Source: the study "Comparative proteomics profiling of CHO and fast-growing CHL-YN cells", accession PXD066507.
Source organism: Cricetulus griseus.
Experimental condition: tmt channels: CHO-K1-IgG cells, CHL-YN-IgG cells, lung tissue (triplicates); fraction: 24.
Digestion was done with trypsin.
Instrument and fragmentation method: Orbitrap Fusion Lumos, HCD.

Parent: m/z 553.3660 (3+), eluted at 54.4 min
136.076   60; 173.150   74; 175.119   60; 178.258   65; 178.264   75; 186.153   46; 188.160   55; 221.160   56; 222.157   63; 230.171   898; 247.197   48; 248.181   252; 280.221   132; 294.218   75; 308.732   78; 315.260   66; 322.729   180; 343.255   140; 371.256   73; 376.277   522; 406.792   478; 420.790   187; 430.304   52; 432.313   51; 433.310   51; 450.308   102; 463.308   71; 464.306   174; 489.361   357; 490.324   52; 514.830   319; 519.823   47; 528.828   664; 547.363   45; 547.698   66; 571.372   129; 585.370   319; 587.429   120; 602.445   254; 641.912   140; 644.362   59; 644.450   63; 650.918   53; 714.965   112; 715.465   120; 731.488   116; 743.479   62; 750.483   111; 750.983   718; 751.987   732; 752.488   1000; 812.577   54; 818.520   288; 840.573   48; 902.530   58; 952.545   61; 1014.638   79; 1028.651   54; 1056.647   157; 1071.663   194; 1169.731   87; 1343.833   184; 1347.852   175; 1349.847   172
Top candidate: (tmt)-K(tmt)GPVSELLK(tmt)
Est. probability: 99%
Monoisotopic mass: 1657.0747 Da
Mass error: +0.9 ppm
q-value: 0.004
From protein: Cathepsin D (Ctsd, G3I4W7)
Position in protein: 64-72
Neutral mass: 1657.076 Da
Specificity: one end was not made by the enzyme
Residues whose order the peaks leave open: none
Peak annotations:
tag ion	230.171
b6 2+	528.828
y1	376.277
y2	489.361
b7 2+	585.370
y5	818.520
y3	602.445
y8	1071.663
b4 2+	420.790
b2 2+	322.729
b5 2+	464.306
b6	1056.647
b8 2+	641.912
b1	587.429
y4	731.488
b7	1169.731
y7	1014.638
b1 2+	294.218
b3 2+	371.256
parent-H2O 3+ 13C	547.698
b2	644.450
a4	812.577
a6	1028.651
b4	840.573
b6-H2O 2+	519.823
parent-H2O 3+	547.363